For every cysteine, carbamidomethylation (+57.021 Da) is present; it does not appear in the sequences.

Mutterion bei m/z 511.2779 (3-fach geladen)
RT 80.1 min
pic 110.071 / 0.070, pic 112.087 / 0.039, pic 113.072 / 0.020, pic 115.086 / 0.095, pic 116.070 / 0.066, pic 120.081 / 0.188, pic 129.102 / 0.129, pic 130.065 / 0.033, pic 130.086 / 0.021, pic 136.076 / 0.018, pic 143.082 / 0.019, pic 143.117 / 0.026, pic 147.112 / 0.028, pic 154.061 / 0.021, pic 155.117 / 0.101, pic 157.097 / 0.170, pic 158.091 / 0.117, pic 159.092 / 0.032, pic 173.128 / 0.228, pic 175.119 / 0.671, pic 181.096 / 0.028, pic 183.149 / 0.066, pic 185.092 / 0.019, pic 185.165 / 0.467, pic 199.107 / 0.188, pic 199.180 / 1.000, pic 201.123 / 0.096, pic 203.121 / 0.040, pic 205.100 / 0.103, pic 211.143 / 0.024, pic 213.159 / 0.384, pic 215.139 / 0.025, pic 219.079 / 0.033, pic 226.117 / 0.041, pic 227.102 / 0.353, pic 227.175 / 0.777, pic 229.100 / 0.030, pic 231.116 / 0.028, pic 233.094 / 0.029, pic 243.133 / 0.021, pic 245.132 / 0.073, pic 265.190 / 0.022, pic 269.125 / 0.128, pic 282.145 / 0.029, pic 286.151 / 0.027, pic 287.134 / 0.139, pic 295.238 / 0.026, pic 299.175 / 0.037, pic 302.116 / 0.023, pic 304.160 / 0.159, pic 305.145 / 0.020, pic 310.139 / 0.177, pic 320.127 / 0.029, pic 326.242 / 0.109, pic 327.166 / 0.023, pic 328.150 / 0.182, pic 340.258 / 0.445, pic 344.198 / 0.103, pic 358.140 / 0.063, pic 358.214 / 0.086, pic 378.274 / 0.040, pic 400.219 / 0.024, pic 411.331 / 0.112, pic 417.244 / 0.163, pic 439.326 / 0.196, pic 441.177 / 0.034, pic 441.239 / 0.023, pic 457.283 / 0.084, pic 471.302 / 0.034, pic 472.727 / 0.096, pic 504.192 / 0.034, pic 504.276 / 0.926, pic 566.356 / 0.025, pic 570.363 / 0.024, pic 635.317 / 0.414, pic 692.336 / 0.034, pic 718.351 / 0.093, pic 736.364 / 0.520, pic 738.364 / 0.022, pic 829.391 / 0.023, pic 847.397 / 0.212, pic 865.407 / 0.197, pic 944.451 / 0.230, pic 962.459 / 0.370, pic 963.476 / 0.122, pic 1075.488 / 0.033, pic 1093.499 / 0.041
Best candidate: LILVMPETMSIER (confidence 50%); else LILVMPETMSLER (confidence 50%)
Mass alone cannot separate the I and L versions.
Peak assignments (top candidate): y1 +R 175.119; y2 +E 304.160; y3 +I 417.244; y4 +S 504.276; y5 +M 635.317; y6 +T 736.364; y7 +E 865.407; y8 +P 962.459; y9 +M 1093.499; b2 +LI 227.175; b3 +L 340.258; b4 +V 439.326; b5 +M 570.363; y1-NH3 158.091; y2-H2O 286.151; y2-NH3 287.134; y3-NH3 400.219; y6-H2O 718.351; y7-H2O 847.397; y8-H2O 944.451; y8-H2O++ 472.727; y9-H2O 1075.488; a2 199.180; a4 411.331; int(SI-CO) 173.128; int(LV-CO) 185.165; int(PE-CO) 199.107; int(SI) 201.123; int(VM-CO) 203.121; int(TM-CO) 205.100; int(LV) 213.159; int(IE-CO) 215.139; int(MS) 219.079; int(PE) 227.102; int(MP) 229.100; int(VM) 231.116; int(TM) 233.094; int(IE) 243.133; int(TMS-H2O) 302.116; int(PET-H2O) 310.139; int(TMS) 320.127; int(ILV) 326.242; int(PET) 328.150; int(LVM) 344.198; int(MPE) 358.140; int(ILVM) 457.283; imm. R-NH3 112.087

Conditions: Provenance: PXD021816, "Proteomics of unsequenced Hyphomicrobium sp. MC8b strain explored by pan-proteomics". The analysed material came from Hyphomicrobium sp. MC8b. Enzymatic digestion was performed using trypsin. Spectra were acquired on Q Exactive HF.